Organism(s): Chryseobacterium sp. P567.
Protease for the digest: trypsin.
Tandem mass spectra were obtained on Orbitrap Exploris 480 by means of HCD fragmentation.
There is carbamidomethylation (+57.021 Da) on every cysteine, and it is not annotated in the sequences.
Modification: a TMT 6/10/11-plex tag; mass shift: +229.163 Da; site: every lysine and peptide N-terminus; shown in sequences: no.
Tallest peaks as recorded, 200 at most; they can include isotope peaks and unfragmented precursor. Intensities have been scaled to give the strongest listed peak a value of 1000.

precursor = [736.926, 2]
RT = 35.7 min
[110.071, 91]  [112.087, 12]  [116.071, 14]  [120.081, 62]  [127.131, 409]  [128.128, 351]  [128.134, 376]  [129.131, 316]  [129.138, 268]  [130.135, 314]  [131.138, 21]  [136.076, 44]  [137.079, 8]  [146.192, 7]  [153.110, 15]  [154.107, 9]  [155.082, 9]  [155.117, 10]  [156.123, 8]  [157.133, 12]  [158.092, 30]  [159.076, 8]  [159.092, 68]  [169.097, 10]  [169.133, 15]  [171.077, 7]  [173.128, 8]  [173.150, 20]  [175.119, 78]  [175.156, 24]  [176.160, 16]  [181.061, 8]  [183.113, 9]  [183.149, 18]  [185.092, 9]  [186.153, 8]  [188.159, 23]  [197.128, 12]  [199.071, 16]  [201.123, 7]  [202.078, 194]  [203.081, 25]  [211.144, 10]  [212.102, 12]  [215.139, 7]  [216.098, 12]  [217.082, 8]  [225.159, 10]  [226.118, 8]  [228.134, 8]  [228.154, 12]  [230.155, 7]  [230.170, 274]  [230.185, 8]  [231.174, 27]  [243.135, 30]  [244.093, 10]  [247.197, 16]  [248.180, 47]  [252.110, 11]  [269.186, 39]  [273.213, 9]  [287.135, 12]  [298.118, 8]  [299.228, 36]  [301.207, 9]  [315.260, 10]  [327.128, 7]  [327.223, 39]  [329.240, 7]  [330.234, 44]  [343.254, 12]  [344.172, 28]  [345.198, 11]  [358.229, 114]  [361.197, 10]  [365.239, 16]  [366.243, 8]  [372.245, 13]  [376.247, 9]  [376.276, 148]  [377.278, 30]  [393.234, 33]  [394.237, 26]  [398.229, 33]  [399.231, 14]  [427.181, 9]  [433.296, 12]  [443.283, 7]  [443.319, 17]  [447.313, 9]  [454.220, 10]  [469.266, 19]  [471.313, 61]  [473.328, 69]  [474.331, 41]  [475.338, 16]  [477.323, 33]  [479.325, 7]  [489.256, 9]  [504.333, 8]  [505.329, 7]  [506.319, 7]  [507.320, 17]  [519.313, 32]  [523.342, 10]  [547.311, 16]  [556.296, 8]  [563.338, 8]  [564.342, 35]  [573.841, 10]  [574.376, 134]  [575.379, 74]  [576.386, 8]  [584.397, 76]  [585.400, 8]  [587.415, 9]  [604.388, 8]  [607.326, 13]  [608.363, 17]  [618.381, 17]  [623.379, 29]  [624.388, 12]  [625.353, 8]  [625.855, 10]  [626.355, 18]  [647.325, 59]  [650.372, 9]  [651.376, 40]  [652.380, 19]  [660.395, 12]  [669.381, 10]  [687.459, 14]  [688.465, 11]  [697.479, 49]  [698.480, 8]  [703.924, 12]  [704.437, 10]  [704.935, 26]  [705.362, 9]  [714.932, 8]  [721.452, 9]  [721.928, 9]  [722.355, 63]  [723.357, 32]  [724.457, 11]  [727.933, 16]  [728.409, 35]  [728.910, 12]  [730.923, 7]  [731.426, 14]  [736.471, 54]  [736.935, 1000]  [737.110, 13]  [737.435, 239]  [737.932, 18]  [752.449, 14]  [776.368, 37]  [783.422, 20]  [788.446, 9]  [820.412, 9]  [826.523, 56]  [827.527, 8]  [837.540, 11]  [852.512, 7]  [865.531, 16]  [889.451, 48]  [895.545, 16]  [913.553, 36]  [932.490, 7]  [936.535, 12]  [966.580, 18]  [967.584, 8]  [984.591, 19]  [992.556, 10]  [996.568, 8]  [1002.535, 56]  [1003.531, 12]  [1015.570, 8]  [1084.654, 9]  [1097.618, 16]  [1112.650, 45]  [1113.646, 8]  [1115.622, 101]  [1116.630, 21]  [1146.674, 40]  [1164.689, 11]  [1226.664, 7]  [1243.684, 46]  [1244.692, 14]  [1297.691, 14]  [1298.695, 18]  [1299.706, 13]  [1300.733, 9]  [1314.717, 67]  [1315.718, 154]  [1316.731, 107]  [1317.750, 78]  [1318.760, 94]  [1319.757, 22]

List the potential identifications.
  QLLLESAQWR (0.99)

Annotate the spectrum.
127.131 is reporter, 128.134 is reporter, 128.128 is reporter, 129.131 is reporter, 130.135 is reporter, 230.170 is intact tag, 129.138 is reporter, 358.229 is b1, 1115.622 is y9, 175.119 is y1, 584.397 is b3, 159.092 is immonium W, 471.313 is b2, 647.325 is y5, 826.523 is b5, 1002.535 is y8, 697.479 is b4, 889.451 is y7, 1112.650 is b8, 330.234 is a1, 776.368 is y6, 913.553 is b6, 728.409 is precursor-NH3 2+, 158.092 is y1-NH3, 344.172 is y2-NH3, 231.174 is intact tag 13C, 1116.630 is y9 13C, 131.138 is reporter, 984.591 is b7, 966.580 is b7-H2O, 443.319 is a2, 1097.618 is y9-H2O, 895.545 is b6-H2O, 112.087 is immonium R-NH3, 728.910 is precursor-NH3 2+ 13C, 287.135 is internal SAQ, 1003.531 is y8 13C, 361.197 is y2, 1084.654 is a8, 489.256 is y3, 967.584 is b7-H2O 13C, 827.527 is b5 13C, 1113.646 is b8 13C, 585.400 is b3 13C, 698.480 is b4 13C

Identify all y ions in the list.
y1, y2, y3, y5, y6, y7, y8 and y9.

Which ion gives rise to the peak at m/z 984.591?
m/z 984.591 is identified as b7, representing the first 7 residues (QLLLESA), charge 1+.

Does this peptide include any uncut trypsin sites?
None were missed.